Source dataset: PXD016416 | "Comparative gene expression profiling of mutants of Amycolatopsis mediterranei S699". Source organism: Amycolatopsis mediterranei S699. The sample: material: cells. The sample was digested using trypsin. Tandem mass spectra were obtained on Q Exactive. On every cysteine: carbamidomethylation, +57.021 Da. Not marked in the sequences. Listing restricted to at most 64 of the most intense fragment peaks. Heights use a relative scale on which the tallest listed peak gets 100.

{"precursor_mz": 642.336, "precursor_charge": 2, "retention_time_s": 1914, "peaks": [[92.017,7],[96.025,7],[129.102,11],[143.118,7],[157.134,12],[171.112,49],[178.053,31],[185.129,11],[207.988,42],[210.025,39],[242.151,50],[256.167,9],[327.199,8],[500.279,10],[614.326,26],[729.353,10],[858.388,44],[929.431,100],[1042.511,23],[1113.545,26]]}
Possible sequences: {"VAALAEDNPEVR": 0.99}
Modifications: none; Elemental formula: C54H90N16O20; Monoisotopic mass: 1282.6517 Da; Bond coverage: 7 of 11; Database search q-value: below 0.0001; Source protein: Acetyl-CoA synthetase (RAM_12305, A0A9R0NUQ7); Residues: 838-849; Organism: Amycolatopsis mediterranei; Observed mass: 1282.657 Da; Stretches of unproven order: V1-A2, P9-R12
Peak identities:
a2+: 143.118
internal AL-CO: 157.134
b2+: 171.112
internal AL: 185.129
b3+: 242.151
internal AAL: 256.167
y4+: 500.279
y5+: 614.326
y6+: 729.353
y7+: 858.388
y8+: 929.431
y9+: 1042.511
y10+: 1113.545